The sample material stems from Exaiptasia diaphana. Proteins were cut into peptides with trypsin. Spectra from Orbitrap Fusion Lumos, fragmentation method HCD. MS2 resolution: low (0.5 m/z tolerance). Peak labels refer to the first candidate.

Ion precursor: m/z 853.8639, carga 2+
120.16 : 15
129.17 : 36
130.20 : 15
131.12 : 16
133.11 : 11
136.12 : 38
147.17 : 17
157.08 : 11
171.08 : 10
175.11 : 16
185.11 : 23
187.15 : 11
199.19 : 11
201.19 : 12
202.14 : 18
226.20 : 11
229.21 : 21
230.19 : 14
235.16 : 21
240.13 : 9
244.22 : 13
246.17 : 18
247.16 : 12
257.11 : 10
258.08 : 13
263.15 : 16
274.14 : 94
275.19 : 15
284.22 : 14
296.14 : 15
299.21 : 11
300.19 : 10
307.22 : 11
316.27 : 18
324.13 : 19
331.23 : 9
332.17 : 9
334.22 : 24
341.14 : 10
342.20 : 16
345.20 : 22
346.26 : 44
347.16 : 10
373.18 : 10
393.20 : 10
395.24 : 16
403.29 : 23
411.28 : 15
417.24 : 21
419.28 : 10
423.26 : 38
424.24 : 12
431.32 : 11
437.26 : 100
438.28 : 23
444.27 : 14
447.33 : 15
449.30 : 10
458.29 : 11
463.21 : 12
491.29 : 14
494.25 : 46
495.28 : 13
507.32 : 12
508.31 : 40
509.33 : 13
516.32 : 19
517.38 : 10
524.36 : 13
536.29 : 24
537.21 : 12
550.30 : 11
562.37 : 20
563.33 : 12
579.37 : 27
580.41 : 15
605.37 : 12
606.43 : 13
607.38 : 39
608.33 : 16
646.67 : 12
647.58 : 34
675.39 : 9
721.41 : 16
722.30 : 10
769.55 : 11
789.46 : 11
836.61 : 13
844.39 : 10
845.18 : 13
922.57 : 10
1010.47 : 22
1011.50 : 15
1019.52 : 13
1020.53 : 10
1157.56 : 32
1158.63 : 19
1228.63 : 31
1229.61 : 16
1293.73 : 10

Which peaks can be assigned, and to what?
136.12 [imm. Y] | 1157.56 [y9] | 1228.63 [y10] | 579.37 [y9(2+)] | 185.11 [b2-NH3] | 1010.47 [y8] | 229.21 [y2-NH3] | 1158.63 [y9 iso1] | 246.17 [y2] | 202.14 [b2] | 316.27 [b3] | 175.11 [y1] | 721.41 [y6] | 1229.61 [y10 iso1] | 1011.50 [y8 iso1] | 120.16 [imm. F] | 606.43 [y5] | 845.18 [parent-H2O(2+)] | 507.32 [y4] | 299.21 [b3-NH3] | 550.30 [b5] | 157.08 [y1-H2O] | 393.20 [y3] | 722.30 [y6 iso1]

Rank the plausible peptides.
SNNYAFC[Carbamidomethyl]EDVNFAR - 0.99

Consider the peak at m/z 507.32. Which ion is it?
The peak at m/z 507.32 comes from y4, that is, the last 4 residues (NFAR), charge 1+.

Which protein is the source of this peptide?
Uncharacterized protein (A0A913XP00), residues 396 to 409 (shared; other genes: 2).